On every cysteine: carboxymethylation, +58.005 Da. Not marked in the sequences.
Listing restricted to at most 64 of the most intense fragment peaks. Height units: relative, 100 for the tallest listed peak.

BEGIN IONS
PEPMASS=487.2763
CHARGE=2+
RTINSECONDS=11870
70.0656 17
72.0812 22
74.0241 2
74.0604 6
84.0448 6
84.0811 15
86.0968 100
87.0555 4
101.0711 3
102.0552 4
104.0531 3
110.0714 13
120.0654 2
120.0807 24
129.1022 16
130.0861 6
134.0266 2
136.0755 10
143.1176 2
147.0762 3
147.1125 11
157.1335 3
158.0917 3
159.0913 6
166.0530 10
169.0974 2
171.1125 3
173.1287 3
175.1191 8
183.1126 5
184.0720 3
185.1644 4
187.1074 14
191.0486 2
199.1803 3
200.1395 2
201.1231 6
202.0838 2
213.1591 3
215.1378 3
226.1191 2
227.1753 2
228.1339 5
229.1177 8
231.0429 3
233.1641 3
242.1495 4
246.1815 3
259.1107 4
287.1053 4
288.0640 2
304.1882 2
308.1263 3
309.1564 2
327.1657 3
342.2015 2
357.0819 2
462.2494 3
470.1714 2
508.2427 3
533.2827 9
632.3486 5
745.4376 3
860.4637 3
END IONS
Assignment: LDLVATWR [tentative] / IDLVATWR [tentative]
Leucine and isoleucine cannot be told apart here.
Fragment assignments for the first candidate: 72.08 (immonium V) | 74.06 (immonium T) | 86.10 (immonium L/I) | 143.12 (int(VA-CO)) | 158.09 (y1-NH3) | 159.09 (immonium W) | 171.11 (int(VA)) | 175.12 (y1) | 185.16 (int(LV-CO)) | 201.12 (a2) | 213.16 (int(LV)) | 229.12 (b2) | 342.20 (b3) | 462.25 (y3) | 533.28 (y4) | 632.35 (y5) | 745.44 (y6) | 860.46 (y7)

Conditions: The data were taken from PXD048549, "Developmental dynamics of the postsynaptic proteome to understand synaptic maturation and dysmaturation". The study covers Callithrix jacchus and Mus musculus. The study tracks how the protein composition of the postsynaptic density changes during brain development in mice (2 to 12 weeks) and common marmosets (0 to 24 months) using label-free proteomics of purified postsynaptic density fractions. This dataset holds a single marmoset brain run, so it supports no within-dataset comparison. Experimental condition: health: normal; time: adult; extract: postsynaptic density fraction. Digestion enzyme: trypsin. The peptide ions were fragmented by HCD; the mass spectrometer was Q Exactive HF-X.